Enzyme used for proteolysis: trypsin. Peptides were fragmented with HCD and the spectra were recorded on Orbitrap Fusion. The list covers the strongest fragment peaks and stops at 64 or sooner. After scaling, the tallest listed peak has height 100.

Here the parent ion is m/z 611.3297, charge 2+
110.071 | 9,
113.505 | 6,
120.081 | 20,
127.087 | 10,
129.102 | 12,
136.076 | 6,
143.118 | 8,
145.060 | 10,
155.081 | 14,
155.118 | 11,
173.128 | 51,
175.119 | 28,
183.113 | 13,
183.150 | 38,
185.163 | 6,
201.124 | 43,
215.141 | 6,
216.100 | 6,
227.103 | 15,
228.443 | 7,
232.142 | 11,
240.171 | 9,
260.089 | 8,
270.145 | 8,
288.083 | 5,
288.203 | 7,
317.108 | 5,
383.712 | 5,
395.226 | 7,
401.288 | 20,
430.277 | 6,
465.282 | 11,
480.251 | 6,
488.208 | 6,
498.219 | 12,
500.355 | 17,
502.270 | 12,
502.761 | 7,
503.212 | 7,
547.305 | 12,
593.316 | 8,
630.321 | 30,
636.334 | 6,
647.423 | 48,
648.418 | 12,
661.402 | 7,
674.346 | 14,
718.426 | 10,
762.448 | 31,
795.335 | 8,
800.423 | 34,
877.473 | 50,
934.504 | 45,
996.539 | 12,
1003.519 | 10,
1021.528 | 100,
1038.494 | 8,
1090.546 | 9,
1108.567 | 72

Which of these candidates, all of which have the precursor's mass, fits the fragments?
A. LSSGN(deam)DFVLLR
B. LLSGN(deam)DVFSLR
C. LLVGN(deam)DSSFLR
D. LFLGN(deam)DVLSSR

Option A, LSSGN(deam)DFVLLR. Counting the matched b and y ions gives 11 for A, 3 for B, 3 for C and 2 for D.

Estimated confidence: very high, 99%
Identified fragments: 175.119 [y1]; 288.203 [y2]; 401.288 [y3]; 500.355 [y4]; 647.423 [y5]; 762.448 [y6]; 877.473 [y7]; 934.504 [y8]; 1021.528 [y9]; 1108.567 [y10]; 201.124 [b2]; 1003.519 [y9-H2O]; 502.270 [y9-H2O^2]; 502.761 [y9-NH3^2]; 1090.546 [y10-H2O]; 183.113 [b2-H2O]; 270.145 [b3-H2O]; 173.128 [a2]; 145.060 [internal SG]; 260.089 [internal SGN(deam)]; 288.083 [internal GN(deam)D]; 120.081 [immonium F]